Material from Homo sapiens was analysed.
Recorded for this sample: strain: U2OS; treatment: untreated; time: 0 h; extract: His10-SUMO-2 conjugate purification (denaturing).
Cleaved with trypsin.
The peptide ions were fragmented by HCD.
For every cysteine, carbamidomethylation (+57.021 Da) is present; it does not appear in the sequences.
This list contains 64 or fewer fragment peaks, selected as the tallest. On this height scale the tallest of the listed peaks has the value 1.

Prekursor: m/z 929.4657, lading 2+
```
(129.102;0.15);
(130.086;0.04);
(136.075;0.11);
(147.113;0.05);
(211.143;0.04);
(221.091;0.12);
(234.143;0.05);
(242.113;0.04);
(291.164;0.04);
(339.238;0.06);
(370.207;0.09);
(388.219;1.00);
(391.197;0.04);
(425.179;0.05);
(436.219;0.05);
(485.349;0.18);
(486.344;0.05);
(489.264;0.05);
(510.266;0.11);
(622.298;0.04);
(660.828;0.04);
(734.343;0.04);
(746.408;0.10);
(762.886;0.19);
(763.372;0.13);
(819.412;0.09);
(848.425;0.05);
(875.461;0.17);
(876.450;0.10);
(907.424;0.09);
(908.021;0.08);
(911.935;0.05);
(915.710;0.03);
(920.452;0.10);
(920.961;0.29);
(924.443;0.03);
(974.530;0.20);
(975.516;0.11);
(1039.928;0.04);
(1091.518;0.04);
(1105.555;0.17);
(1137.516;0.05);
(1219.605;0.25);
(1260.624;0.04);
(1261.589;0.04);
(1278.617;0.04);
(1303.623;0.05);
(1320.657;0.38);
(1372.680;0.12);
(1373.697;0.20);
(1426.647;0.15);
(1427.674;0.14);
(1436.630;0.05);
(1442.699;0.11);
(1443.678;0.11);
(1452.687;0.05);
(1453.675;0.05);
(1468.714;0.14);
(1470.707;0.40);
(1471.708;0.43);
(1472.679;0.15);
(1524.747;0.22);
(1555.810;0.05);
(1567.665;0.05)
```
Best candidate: YGIGFTNMVERTTPGSK
ID confidence: very high, 99%
Theoretical neutral mass: 1856.9091 Da
Intensity explained: 65%
Source protein: G/T mismatch-specific thymine DNA glycosylase (TDG, Q13569)
Residues: 185-201
Organism: Homo sapiens
Residues whose order the peaks leave open: Y1-G2, R11-T12
Assignments: 388.219 y4, 1471.708 b13 iso1, 1470.707 b13, 1320.657 y12, 920.961 precursor-NH3(2+), 1219.605 y11, 1524.747 y14, 974.530 y9, 762.886 y14(2+), 875.461 y8, 1105.555 y10, 129.102 y1-H2O, 221.091 b2, 136.075 Y immonium, 1442.699 a13, 746.408 y7, 920.452 precursor-H2O(2+), 370.207 y4-H2O, 819.412 y15(2+), 147.113 y1, 489.264 y5, 234.143 y2, 1453.675 b13-NH3, 1303.623 y12-NH3, 1452.687 b13-H2O, 242.113 PGS internal, 130.086 y1-NH3, 291.164 y3, 660.828 y12(2+), 391.197 b4